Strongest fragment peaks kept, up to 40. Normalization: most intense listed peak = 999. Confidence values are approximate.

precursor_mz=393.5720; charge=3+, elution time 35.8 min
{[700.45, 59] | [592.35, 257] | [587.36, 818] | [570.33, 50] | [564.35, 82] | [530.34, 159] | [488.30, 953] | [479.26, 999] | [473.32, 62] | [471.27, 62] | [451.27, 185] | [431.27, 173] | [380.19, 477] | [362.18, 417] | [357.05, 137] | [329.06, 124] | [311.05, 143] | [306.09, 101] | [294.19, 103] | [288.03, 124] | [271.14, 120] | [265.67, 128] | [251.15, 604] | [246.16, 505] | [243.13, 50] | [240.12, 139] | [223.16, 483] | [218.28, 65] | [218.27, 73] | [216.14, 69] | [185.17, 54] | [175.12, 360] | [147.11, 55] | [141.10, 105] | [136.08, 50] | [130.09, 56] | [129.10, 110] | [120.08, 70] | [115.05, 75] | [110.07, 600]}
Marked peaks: 175.12: y1 | 246.16: y2 | 488.30: y3 | 587.36: y4 | 294.19: y4^2 | 700.45: y5 | 251.15: b2 | 380.19: b3 | 479.26: b4 | 592.35: b5 | 471.27: y3-NH3 | 570.33: y4-NH3 | 362.18: b3-H2O | 223.16: a2 | 451.27: a4 | 564.35: a5 | 243.13: internal IE | 110.07: immonium H
Peptide call: HIEVIVK[GG]AR [high, 99%]
Modified residues: a diglycine remnant of ubiquitin on K7; Elemental formula: C52H91N17O14; Precursor mass error: +0.9 ppm; Matched intensity: 76%; Protein: Sorting nexin-14 (SNX14, Q9Y5W7); Residues the ladder does not order: H1-I2

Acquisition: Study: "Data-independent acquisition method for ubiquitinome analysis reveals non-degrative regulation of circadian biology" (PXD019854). The sample derives from Homo sapiens. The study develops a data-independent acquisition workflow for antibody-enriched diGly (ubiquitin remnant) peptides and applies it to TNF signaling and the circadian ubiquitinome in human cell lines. Sample details: strain: U2OS; material: cells; treatment: MG132 (proteasome inhibitor); dose: 10 µM; time: 4 h; medium: DMEM with 10% fetal bovine serum; extract: diGly (K-ε-GG) antibody enrichment; fraction: pool P1. For digestion, trypsin was used. Note that the data were acquired on Q Exactive with HCD fragmentation.